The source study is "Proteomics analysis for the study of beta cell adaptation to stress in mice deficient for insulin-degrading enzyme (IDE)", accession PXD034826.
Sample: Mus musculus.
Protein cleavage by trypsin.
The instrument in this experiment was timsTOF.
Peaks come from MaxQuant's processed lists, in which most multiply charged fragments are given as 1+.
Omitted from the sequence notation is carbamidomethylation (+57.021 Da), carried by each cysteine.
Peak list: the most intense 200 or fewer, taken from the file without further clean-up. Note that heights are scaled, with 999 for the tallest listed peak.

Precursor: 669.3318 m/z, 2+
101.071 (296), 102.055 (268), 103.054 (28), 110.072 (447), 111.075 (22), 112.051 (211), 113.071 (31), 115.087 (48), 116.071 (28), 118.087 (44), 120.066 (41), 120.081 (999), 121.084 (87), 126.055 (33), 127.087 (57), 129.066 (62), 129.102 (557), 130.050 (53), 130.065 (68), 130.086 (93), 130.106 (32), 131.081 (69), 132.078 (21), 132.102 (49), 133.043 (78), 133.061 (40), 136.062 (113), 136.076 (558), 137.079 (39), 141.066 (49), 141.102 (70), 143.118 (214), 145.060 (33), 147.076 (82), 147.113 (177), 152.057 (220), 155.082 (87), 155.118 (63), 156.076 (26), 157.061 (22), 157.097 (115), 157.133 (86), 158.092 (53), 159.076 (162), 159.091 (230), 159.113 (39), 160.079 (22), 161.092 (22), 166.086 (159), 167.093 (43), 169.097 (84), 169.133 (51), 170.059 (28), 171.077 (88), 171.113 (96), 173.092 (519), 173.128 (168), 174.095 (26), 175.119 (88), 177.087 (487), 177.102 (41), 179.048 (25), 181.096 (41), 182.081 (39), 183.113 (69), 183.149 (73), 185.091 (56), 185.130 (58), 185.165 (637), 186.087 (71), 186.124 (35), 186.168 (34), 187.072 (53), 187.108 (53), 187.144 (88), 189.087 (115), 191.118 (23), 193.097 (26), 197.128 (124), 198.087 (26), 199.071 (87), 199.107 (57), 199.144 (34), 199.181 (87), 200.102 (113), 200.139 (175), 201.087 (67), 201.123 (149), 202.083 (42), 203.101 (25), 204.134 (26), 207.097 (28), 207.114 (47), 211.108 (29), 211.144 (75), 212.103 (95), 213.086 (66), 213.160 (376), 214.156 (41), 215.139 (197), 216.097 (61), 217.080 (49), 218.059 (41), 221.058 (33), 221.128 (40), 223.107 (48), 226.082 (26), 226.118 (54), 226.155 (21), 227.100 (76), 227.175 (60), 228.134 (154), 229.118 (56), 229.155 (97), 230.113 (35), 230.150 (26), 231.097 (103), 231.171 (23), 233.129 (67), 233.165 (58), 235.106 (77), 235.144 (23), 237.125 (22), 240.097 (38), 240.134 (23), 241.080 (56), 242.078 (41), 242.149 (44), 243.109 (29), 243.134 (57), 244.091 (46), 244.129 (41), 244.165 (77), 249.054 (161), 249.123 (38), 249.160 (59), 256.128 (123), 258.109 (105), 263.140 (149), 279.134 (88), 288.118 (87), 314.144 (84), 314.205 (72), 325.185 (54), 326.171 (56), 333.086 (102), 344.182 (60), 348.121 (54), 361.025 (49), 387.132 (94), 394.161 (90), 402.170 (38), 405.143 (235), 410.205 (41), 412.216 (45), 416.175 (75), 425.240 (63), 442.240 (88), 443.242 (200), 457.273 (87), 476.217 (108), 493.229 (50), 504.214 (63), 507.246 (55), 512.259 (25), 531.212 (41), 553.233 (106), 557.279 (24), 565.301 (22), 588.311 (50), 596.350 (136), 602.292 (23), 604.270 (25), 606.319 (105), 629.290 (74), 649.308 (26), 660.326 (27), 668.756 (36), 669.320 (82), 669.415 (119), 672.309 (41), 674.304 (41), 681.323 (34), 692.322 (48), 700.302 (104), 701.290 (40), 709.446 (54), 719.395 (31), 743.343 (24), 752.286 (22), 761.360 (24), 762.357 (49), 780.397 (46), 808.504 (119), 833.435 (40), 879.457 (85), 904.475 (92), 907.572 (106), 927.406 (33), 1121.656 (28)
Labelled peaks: 101.071 is imm(Q), 102.055 is imm(E), 136.076 is imm(Y), 137.079 is imm(Y) iso1, 159.076 is y2-H2O, 160.079 is y2-H2O iso1, 177.087 is y2, 185.165 is a2, 186.168 is a2 iso1, 213.160 is b2, 288.118 is y3-H2O, 314.144 is internal NAQ, 314.205 is b3, 326.171 is internal ITE-H2O, 344.182 is internal ITE, 394.161 is internal TEY, 416.175 is y4-H2O, 425.240 is b4-H2O, 443.242 is b4, 507.246 is internal ITEY, 588.311 is b5-H2O, 606.319 is b5, 660.326 is prec-H2O^2+, 719.395 is b6, 833.435 is b7, 904.475 is b8
Putative peptide: VITEYLNAQESA
Probability correct: 0.99
PTMs: none | Elemental formula: C58H92N14O22 | Calculated mass: 1336.6511 Da | Precursor mass error: -1.5 ppm | Bond coverage: 8 of 11 | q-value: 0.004 | From protein: Staphylococcal nuclease domain-containing protein 1 (Snd1, Q78PY7) | Residues: 874-885 | Observed mass: 1336.649 Da | Termini: one end was not made by the enzyme | Stretches of unproven order: V1-I2, Q9-E10, S11-A12